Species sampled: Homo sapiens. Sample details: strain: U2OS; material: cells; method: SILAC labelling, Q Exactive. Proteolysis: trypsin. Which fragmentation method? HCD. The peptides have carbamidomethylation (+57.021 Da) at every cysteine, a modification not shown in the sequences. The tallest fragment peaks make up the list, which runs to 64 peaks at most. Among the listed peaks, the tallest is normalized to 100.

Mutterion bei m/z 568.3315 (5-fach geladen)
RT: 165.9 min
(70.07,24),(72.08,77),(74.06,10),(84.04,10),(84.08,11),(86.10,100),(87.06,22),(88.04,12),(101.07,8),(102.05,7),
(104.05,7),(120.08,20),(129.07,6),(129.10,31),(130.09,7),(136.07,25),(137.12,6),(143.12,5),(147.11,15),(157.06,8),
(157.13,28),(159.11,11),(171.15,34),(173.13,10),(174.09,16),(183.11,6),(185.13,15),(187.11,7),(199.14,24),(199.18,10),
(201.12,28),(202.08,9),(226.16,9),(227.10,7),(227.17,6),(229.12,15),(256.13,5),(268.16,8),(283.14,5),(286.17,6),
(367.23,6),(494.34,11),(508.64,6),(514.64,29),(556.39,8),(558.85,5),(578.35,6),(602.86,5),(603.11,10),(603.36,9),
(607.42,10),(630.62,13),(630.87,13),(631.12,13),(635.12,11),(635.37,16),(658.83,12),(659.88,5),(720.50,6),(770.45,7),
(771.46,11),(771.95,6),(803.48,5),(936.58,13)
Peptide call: NSVEVALNKLLDPIREKFNTPALKK
Assignment confidence: 0.90
Elemental formula: C128H217N35O37
Monoisotopic mass: 2836.6175 Da
Precursor error: +1.3 ppm
Backbone bonds with an ion: 7 of 24
Protein match: Tyrosine--tRNA ligase, cytoplasmic (YARS1, P54577)
Protein positions: 311-335
Organism: Homo sapiens
Order taken from the database: N1-S2, V3-E4, A6-D12, P13-F18, N19-T20, P21-K24
Explained peaks:
147.11: y1
74.06: y1++
556.39: y5
771.46: y7
514.64: y13+++
770.45: y20+++
803.48: y21+++
202.08: b2
129.10: y1-H2O
130.09: y1-NH3
283.14: b3-H2O
87.06: a1
174.09: a2
157.13: int(AL-CO)
159.11: int(SV-CO)
185.13: int(AL)
187.11: int(SV)
199.18: int(LL-CO)
201.12: int(VE-CO)
227.17: int(LL)
229.12: int(VE)
70.07: imm. P
72.08: imm. V
84.04: imm. E-H2O
84.08: imm. K-NH3
86.10: imm. L/I
88.04: imm. D
102.05: imm. E
120.08: imm. F